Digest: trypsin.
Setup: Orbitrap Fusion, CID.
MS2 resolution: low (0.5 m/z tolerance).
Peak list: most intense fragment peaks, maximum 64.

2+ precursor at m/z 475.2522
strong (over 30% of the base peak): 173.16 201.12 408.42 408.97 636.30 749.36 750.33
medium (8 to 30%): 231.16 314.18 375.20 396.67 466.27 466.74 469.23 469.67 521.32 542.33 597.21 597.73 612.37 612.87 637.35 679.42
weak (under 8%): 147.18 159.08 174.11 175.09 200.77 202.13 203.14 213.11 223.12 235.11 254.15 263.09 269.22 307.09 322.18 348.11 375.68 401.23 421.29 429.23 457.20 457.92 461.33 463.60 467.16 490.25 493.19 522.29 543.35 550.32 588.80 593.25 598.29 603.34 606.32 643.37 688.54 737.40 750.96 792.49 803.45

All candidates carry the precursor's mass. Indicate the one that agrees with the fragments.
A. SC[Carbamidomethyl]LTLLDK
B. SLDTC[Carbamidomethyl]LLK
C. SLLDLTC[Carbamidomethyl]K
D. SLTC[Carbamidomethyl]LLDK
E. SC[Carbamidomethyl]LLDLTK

C

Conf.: very high, 99%
Identified fragments:
147.18,y1
173.16,a2
201.12,b2
307.09,y2
314.18,b3
375.20,y6(2+)
401.23,a4
429.23,b4
466.27,prec-H2O(2+)
521.32,y4
522.29,y4 M+1
542.33,b5
543.35,b5 M+1
636.30,y5
637.35,y5 M+1
643.37,b6
749.36,y6
750.33,y6 M+1
803.45,b7